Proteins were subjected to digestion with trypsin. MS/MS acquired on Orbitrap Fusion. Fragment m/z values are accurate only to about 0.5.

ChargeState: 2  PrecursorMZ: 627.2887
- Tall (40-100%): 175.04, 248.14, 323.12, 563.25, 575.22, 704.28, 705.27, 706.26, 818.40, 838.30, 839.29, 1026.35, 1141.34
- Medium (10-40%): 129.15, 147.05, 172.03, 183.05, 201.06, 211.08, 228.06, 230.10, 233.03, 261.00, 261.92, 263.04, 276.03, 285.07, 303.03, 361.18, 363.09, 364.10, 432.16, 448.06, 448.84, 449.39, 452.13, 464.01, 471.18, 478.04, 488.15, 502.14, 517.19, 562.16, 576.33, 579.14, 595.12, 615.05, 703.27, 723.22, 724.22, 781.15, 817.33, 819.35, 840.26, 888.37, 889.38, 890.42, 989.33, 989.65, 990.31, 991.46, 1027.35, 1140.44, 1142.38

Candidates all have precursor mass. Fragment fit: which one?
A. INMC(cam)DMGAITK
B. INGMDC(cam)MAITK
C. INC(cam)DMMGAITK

Final answer: B, INGMDC(cam)MAITK.

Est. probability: 0.99
Assignments:
147.05,y1+
211.08,b2-NH3+
228.06,b2+
230.10,y2-H2O+
248.14,y2+
285.07,b3+
361.18,y3+
432.16,y4+
563.25,y5+
723.22,y6+
838.30,y7+
839.29,y7+ iso1
989.33,b9-NH3+
1026.35,y9+
1027.35,y9+ iso1
1140.44,y10+